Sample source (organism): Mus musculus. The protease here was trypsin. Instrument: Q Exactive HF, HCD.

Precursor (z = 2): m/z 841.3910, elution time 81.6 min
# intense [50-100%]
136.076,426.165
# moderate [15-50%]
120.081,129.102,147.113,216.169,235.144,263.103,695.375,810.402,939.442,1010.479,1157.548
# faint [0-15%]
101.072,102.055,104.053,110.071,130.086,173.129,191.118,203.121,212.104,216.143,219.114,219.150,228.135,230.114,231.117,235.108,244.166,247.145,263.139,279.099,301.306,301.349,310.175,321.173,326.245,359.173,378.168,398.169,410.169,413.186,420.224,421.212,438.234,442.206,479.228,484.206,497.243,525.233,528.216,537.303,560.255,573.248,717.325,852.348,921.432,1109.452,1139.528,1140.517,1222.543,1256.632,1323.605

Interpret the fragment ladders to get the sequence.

Precursor: m/z 841.3910; charge: 2+; neutral mass: 1680.767 Da.

y-ion series, C-terminus onward, starting at 19.018 (water plus a proton):
y1 147.113: +128.095 = K
y2 310.175: +163.062 = Y
y3 438.234: +128.059 = Q
y4 537.303: +99.069 = V
y6 695.375: +158.072 = a gap that could be A + S, or G + T
y7 810.402: +115.027 = a mass that would fit D
y8 939.442: +129.040 = E
y9 1010.479: +71.037 = A
y10 1157.548: +147.069 = F
From: last y ion; to: whole peptide (MH+); difference: 524.23 = residues left unassigned

b series from the N-terminal end, starting value H+ (1.007):
b2 263.103: +262.096 = a gap that could be D + F, or M + M
b3 426.165: +163.062 = Y
b4 525.233: +99.068 = V

Sequence with mass gaps: [gap 262.096]YVFAE[gap 115.027][gap 158.072]VQYK.

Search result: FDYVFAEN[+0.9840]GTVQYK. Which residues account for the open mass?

262.096 = FD (calculated 262.095)
115.027 = N[+0.9840] (calculated 115.027)
158.072 = GT (calculated 158.069)
Peptide mass: 1680.767 Da (calculated).

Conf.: 99%
Ions assigned: imm. Q at 101.072 | imm. E at 102.055 | imm. F at 120.081 | y1-H2O at 129.102 | y1-NH3 at 130.086 | imm. Y at 136.076 | y1 at 147.113 | int FA-CO at 191.118 | int FA at 219.114 | int VF-CO at 219.150 | int VQ at 228.135 | a2 at 235.108 | int YV-CO at 235.144 | int VF at 247.145 | b2 at 263.103 | int YV at 263.139 | int DY at 279.099 | y2 at 310.175 | int DYV at 378.168 | a3 at 398.169 | y3-H2O at 420.224 | y3-NH3 at 421.212 | b3 at 426.165 | y3 at 438.234 | a4 at 497.243 | b4 at 525.233 | y4 at 537.303 | y6 at 695.375 | y7 at 810.402 | y8-H2O at 921.432 | y8 at 939.442 | y9 at 1010.479 | y10-H2O at 1139.528 | y10-NH3 at 1140.517 | y10 at 1157.548